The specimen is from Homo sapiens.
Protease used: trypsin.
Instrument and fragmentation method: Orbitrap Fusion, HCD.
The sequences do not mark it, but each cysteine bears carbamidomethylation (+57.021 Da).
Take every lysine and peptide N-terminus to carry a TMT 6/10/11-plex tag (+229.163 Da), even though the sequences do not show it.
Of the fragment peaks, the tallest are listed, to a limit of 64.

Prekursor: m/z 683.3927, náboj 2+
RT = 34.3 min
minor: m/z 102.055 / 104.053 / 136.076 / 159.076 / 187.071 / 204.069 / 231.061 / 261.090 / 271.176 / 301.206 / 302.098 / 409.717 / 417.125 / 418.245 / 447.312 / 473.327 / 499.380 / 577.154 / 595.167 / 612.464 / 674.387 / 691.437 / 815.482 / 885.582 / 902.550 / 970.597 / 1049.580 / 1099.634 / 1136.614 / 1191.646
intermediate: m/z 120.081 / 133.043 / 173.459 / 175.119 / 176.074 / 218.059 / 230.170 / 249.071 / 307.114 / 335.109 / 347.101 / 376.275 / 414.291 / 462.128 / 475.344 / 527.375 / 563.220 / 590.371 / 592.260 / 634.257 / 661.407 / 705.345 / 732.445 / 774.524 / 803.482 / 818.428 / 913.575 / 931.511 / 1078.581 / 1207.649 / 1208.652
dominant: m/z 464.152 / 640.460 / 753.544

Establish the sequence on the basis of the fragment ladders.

Precursor: m/z 683.3927; charge: 2+; neutral mass: 1364.771 Da.

Reading the y ions from the C-terminus, with water plus a proton (19.018) as the start:
y1 175.119: +156.101 = R
y ion 774.524: +599.405 = unidentified residues
y ion 1049.580: +275.056 = a gap consistent with C(+57.02) + D
What remains between the final y ion and the whole peptide (MH+)? 316.20 = S with the terminal +229.16

b ladder, read from the N-terminal end, beginning with a proton (1.007):
b ion 592.260: +591.253 = unidentified residues
b ion 705.345: +113.085 = L/I
b ion 818.428: +113.083 = L/I
b ion 931.511: +113.083 = L/I
b ion 1078.581: +147.070 = F
The last b ion falls 269.19 short of MH+ minus water, which corresponds to a gap consistent with L/I + R

Across the two ladders, b 1078.581 to the complement of y 175.119: 113.09 = L/I

These singly charged ions give only part of the sequence: S<gap 275.056>LLLFLR. Read L as L or I.

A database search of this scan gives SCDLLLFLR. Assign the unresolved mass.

C[+57.0215]D weighs 275.058, for the gap of 275.056.
Total: 1364.769 Da calculated, 1364.771 Da from the precursor.

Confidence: 0.99
Assigned peaks: 175.119 -> y(1), 774.524 -> y(6), 1049.580 -> y(8), 592.260 -> b(3), 705.345 -> b(4), 818.428 -> b(5), 931.511 -> b(6), 1078.581 -> b(7), 271.176 -> y(2)-17, 418.245 -> y(3)-17, 674.387 -> p-18^2, 120.081 -> F immonium, 133.043 -> C(cam) immonium, 230.170 -> tag ion